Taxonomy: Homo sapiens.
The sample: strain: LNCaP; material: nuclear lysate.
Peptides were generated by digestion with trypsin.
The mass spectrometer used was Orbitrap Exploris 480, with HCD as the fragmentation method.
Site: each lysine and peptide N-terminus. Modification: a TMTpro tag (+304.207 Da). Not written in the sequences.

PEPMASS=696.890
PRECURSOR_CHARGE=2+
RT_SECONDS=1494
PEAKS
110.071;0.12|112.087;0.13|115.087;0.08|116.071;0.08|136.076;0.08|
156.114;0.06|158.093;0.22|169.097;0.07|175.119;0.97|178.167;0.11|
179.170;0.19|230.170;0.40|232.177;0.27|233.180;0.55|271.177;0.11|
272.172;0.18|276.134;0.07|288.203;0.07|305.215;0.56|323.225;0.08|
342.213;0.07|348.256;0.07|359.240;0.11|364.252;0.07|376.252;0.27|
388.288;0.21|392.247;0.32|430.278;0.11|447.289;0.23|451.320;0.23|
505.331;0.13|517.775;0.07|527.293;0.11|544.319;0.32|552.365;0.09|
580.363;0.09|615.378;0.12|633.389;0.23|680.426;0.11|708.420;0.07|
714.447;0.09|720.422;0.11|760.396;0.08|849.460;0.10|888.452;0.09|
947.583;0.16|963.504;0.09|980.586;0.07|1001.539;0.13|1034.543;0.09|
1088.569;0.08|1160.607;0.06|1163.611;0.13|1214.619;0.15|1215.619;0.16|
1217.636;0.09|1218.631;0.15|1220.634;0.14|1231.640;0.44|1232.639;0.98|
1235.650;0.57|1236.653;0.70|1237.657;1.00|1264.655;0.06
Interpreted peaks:
m/z 175.119: y1
m/z 305.215: cleaved tag
m/z 392.247: b1
m/z 544.319: y5
m/z 633.389: b3
m/z 158.093: y1-NH3
m/z 505.331: b2
m/z 1001.539: y9
m/z 112.087: immonium R-NH3
m/z 615.378: b3-H2O
m/z 527.293: y5-NH3
m/z 720.422: b4
m/z 430.278: y4
m/z 359.240: y3
m/z 271.177: y2-NH3
m/z 849.460: b5
m/z 963.504: b6
m/z 1034.543: b7
m/z 888.452: y8
m/z 760.396: y7
m/z 342.213: y3-NH3
m/z 364.252: a1
m/z 288.203: y2
ID: SLQSENAALR
Probability correct: 99%
Modified residues: only the fixed ones
Calculated monoisotopic mass: 1391.7693 Da
Matched intensity: 33%
Bonds covered: 9 of 9
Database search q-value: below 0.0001
Source protein: Homeobox protein cut-like 1 (CUX1, P39880)
Protein positions: 391-400
Species: Homo sapiens
Measured neutral mass: 1391.765 Da